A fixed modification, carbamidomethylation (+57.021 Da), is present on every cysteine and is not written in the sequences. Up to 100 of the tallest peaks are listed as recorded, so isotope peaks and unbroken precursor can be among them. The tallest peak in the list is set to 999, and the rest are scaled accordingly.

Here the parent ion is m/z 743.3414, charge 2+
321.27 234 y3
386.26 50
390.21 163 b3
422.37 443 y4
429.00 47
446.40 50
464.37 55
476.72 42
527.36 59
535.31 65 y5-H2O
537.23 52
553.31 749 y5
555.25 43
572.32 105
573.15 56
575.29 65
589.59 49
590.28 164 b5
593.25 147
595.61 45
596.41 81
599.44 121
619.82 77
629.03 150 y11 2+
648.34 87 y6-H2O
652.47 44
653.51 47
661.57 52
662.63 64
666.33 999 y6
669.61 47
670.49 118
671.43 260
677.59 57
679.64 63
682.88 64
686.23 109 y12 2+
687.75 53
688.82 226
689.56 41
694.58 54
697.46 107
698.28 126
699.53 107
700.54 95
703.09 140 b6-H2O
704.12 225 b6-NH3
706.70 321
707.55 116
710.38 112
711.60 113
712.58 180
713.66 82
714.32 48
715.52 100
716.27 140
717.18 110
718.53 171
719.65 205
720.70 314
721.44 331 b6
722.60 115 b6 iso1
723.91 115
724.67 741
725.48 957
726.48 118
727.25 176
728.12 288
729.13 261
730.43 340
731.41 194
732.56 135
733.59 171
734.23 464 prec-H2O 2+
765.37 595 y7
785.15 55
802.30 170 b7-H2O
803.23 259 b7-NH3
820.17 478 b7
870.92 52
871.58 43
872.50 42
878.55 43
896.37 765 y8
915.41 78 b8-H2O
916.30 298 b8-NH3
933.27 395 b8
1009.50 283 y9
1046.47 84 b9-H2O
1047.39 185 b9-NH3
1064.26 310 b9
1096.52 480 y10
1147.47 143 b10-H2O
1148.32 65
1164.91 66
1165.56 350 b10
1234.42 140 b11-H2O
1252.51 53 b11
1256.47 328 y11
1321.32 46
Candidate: NDCSLMVLMTSSK (prob. 99%)
Molecular formula: C59H104N16O22S3
Precursor mass error: +0.6 ppm
Taxon: Saccharomyces cerevisiae
Observed mass: 1484.668 Da

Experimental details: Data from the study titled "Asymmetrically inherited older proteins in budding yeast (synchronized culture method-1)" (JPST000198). The sample was sourced from Saccharomyces cerevisiae. The study looks for older proteins that are asymmetrically kept by budding yeast mother cells during division. Cells were synchronized in G1 with alpha-factor mating pheromone, then grown through one cycle while newly made proteins were labelled with a stable isotope amino acid. Mother and daughter cells were then separated and analysed in three datasets, each split into fractions. Recorded for this sample: material: daughter cells; treatment: alpha-factor synchronization; time: one cell cycle after G1 release; fraction: fraction 8. The peptides come from proteins digested with trypsin. Spectrometer: LTQ Orbitrap. Fragment tolerance: 0.5 m/z.